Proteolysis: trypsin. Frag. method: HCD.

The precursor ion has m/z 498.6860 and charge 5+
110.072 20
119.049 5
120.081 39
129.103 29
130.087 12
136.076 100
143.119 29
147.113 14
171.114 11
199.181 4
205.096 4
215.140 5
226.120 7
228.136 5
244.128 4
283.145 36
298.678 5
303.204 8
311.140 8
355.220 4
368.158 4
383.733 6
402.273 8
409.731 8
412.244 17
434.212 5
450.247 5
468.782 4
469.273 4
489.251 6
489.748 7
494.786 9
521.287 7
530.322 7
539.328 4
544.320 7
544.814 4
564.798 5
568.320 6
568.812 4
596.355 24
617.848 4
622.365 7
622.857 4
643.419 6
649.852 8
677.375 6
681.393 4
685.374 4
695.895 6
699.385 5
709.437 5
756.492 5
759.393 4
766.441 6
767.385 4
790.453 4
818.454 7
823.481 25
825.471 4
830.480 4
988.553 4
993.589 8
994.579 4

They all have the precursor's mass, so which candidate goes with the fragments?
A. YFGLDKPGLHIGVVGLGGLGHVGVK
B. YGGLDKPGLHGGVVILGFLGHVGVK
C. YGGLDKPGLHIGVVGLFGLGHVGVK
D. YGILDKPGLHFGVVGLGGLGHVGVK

A. How many b and y ions match? 18 for A, 9 for B, 10 for C and 16 for D.

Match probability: 0.99
Annotated peaks: 147.11: y1 | 303.20: y3 | 402.27: y4 | 539.33: y5 | 596.36: y6 | 298.68: y6 2+ | 709.44: y7 | 355.22: y7 2+ | 383.73: y8 2+ | 823.48: y9 | 412.24: y9 2+ | 468.78: y10 2+ | 993.59: y11 | 311.14: b2 | 368.16: b3 | 564.80: b10 2+ | 649.85: b12 2+ | 699.39: b13 2+ | 129.10: y1-H2O | 130.09: y1-NH3 | 283.15: a2 | 830.48: parent 3+ | 143.12: int(GL-CO) | 171.11: int(GL) | 205.10: int(FG) | 228.14: int(GLG) | 244.13: int(DK) | 110.07: Imm-H | 120.08: Imm-F | 136.08: Imm-Y